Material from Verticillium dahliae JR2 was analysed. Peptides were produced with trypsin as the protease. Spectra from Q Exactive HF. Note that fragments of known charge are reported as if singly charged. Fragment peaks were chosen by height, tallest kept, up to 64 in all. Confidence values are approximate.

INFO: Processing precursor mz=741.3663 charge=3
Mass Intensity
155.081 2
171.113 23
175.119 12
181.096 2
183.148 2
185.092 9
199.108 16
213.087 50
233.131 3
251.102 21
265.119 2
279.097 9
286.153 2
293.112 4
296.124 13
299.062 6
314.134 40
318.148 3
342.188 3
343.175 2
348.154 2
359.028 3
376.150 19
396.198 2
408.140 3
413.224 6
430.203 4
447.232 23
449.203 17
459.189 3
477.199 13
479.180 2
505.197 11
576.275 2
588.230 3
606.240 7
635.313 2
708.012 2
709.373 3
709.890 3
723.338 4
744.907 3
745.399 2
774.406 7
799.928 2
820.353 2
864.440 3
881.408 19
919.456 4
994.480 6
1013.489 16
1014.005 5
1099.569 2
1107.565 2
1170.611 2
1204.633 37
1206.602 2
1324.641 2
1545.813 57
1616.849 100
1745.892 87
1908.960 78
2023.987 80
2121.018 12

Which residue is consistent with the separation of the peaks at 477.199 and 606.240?
The gap equals 129.041 and corresponds to glutamate (E), which has a residue mass of 129.043.

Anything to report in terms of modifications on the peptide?
No, nothing to report.

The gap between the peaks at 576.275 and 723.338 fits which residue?
With a residue mass of 147.068, phenylalanine (F) matches the gap of 147.063.

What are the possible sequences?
{"TPDYEAGAGRPLLGTFESGQR": "99%"}

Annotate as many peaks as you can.
171.113 (a2), 175.119 (y1), 181.096 (b2-H2O), 185.092 (int. PD-CO), 199.108 (b2), 213.087 (int. PD), 251.102 (int. DY-CO), 265.119 (int. YE-CO), 279.097 (int. DY), 286.153 (y2-NH3), 293.112 (int. YE), 296.124 (b3-H2O), 314.134 (b3), 342.188 (y3-H2O), 343.175 (y3-NH3), 376.150 (int. PDY), 408.140 (int. DYE), 430.203 (y4-NH3), 447.232 (y4), 449.203 (a4), 459.189 (b4-H2O), 477.199 (b4), 479.180 (int. DYEA), 576.275 (y5), 588.230 (b5-H2O), 606.240 (b5), 709.373 (y13^2), 723.338 (y6), 744.907 (y14^2), 799.928 (y16-H2O^2), 864.440 (y17-H2O^2), 881.408 (y8), 994.480 (y9), 1107.565 (y10), 1204.633 (y11), 1324.641 (b13-NH3), 1545.813 (y15), 1616.849 (y16), 1745.892 (y17), 1908.960 (y18), 2023.987 (y19), 2121.018 (y20)

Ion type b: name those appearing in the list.
b2, b3, b4 and b5.

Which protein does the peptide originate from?
SGNH hydrolase-type esterase domain-containing protein (BJF96_g4579, A0A2J8FG89), residues 186 to 206.

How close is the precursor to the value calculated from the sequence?
From the calculated m/z, 741.3661, an error of +0.3 ppm follows.